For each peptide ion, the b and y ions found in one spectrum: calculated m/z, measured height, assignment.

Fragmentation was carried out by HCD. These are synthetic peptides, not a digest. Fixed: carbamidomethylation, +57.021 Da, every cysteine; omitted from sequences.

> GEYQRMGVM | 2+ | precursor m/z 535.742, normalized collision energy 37
150.058 93 y1
187.071 29 b2
249.127 10 y2
350.135 4 b3
442.710 1 y7++
478.193 1 b4
593.290 50 y5
634.294 27 b5
721.348 66 y6
765.335 8 b6
822.356 56 b7
884.412 100 y7
921.425 17 b8

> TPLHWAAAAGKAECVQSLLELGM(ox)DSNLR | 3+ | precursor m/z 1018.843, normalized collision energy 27
175.119 24 y1
199.108 7 b2
288.203 14 y2
312.192 9 b3
402.246 10 y3
449.251 58 b4
489.278 37 y4
588.320 8 b12++
604.305 18 y5
635.330 39 b5
638.832 4 y11++
652.841 13 b13++
706.367 25 b6
732.856 12 b14++
746.377 11 y13++
751.340 17 y6
777.404 25 b7
782.390 22 b15++
808.362 100 y7
846.420 34 b16++
848.441 28 b8
889.936 19 b17++
919.478 32 b9
921.446 57 y8
946.478 28 b18++
976.500 14 b10
1003.020 24 b19++
1050.488 63 y9
1067.541 22 b20++
1068.525 38 y19++
1104.043 5 y20++
1124.083 20 b21++
1139.562 5 y21++
1163.573 53 y10
1175.080 7 y22++
1210.599 17 y23++
1276.657 14 y11
1303.639 13 y24++
1363.689 28 y12
1491.747 16 y13

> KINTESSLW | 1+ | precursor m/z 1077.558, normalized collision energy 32
356.229 23 b3
457.277 16 b4
586.320 39 b5
673.352 40 b6
760.384 52 b7
873.468 100 b8

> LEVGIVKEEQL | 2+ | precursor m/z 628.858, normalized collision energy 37
132.102 8 y1
243.134 100 b2
260.160 4 y2
342.202 3 b3
399.224 11 b4
458.261 1 y8++
512.308 3 b5
518.246 1 y4
646.341 27 y5
745.409 18 y6
858.493 4 y7
868.514 2 b8
915.515 14 y8
997.556 4 b9
1014.583 8 y9
1143.626 1 y10

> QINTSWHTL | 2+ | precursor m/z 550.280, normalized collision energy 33
132.102 38 y1
233.150 32 y2
242.150 29 b2
370.208 100 y3
556.288 36 y4
643.320 62 y5
744.367 35 y6
858.410 67 y7

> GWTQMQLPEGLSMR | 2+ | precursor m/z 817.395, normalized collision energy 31
175.119 100 y1
244.108 14 b2
306.159 1 y2
345.156 5 b3
393.191 6 y3
395.200 1 y7++
473.214 1 b4
506.276 1 y4
563.297 8 y5
604.255 4 b5
692.340 2 y6
732.313 1 b6
789.392 86 y7
845.397 4 b7
902.476 29 y8
1030.535 28 y9
1161.575 23 y10
1289.634 6 y11
1390.682 4 y12

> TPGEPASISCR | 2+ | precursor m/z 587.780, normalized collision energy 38
175.119 20 y1
199.108 14 b2
256.129 34 b3
335.150 2 y2
385.172 11 b4
395.697 6 y7++
422.182 9 y3
535.266 5 y4
537.256 3 y10++
622.298 17 y5
693.335 14 y6
790.388 100 y7
919.430 7 y8
976.452 29 y9
1073.504 3 y10

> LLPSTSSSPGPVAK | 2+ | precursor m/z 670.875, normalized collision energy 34
147.113 27 y1
218.150 15 y2
227.175 16 b2
414.271 11 y4
471.293 8 y5
557.791 100 y12++
568.345 73 y6
614.333 7 y13++
655.377 27 y7
742.409 27 y8
829.441 46 y9
930.489 52 y10
1017.521 56 y11
1114.574 46 y12

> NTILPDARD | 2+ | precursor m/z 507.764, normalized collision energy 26
216.098 31 b2
287.135 6 y5++
290.146 1 y2
329.182 29 b3
343.677 4 y6++
361.183 26 y3
442.266 7 b4
450.743 1 y8++
476.210 2 y4
573.263 100 y5
686.347 72 y6
799.431 46 y7
900.479 1 y8

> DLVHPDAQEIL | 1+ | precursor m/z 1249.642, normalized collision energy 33
229.118 17 b2
328.187 7 b3
465.246 100 b4
562.298 6 b5
677.325 24 b6
748.362 18 b7
785.404 42 y7
876.421 15 b8
922.463 12 y8
1005.464 20 b9
1118.548 4 b10

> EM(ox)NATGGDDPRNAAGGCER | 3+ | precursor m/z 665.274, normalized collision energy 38
175.119 5 y1
277.085 3 b2
391.128 1 b3
495.730 1 y9++
544.257 100 y10++
578.235 2 y5
601.770 1 y11++
649.272 2 y6
716.305 6 y14++
720.309 2 y7
766.829 7 y15++
802.348 2 y16++
834.352 4 y8
859.369 3 y17++

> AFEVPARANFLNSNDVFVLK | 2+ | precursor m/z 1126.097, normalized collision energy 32
147.113 36 y1
219.113 52 b2
260.197 72 y2
348.155 100 b3
359.265 40 y3
447.224 36 b4
506.334 48 y4
605.402 30 y5
615.314 2 b6
665.849 5 b12++
709.365 5 b13++
720.429 6 y6
766.386 2 b14++
771.415 8 b7
823.900 47 b15++
834.472 2 y7
842.452 9 b8
873.434 23 b16++
902.989 12 y16++
921.504 7 y8
946.968 11 b17++
952.523 16 y17++
956.495 16 b9
996.502 6 b18++
1035.547 7 y9
1103.563 19 b10
1148.631 4 y10
1216.647 28 b11
1295.699 2 y11
1330.690 16 b12
1417.722 4 b13
1531.765 5 b14
1646.792 19 b15
1745.861 6 b16
1804.970 2 y16
1892.929 3 b17
1991.997 2 b18

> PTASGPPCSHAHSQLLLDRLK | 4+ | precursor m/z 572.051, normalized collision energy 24
199.108 35 b2
270.145 12 b3
414.198 14 b5
472.542 22 b14+++
510.237 28 b15+++
531.325 11 y4
547.932 13 b16+++
624.668 32 y16+++
643.676 53 y17+++
672.686 48 y18+++
696.365 100 y19+++
730.048 33 y20+++
757.493 16 y6
764.852 28 b15++
870.577 11 y7
887.973 18 y15++

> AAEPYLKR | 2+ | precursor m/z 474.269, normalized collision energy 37
143.081 43 b2
175.119 26 y1
272.124 3 b3
290.184 4 y4++
303.214 12 y2
338.711 34 y5++
369.177 1 b4
416.298 21 y3
438.751 1 y7++
579.361 30 y4
676.414 100 y5
805.457 12 y6
876.494 3 y7